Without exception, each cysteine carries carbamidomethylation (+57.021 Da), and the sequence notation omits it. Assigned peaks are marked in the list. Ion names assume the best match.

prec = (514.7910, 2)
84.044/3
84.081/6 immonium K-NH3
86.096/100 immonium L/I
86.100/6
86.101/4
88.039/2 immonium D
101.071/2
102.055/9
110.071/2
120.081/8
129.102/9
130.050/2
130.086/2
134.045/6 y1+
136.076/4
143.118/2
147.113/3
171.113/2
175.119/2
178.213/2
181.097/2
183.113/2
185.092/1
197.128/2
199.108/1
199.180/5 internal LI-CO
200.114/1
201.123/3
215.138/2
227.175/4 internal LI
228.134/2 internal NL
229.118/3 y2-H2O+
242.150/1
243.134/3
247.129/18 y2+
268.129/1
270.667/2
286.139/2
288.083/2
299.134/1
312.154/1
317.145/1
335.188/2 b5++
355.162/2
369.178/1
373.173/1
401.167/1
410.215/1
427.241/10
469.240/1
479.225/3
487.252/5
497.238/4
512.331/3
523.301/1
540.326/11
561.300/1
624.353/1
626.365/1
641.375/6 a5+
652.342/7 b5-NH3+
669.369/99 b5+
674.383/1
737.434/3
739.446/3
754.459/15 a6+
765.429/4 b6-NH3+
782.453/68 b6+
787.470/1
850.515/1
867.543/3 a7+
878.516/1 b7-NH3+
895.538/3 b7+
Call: [+42.0106]-RN[+0.9840]IKNLID
Estimated probability: 80%
Close rivals: [+42.0106]-RNIKN[+0.9840]LID [15%]
Same sequence; the site is what is uncertain.
Precursor neutral mass: 1027.567 Da

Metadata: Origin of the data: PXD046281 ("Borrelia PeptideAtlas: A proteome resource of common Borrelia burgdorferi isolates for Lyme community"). The biological source of the sample is Borreliella burgdorferi. Conditions of this sample: run type: fraction series; strain: B31-5A4; extract: total proteome, high pH reversed-phase fractionation; fraction: fraction 10.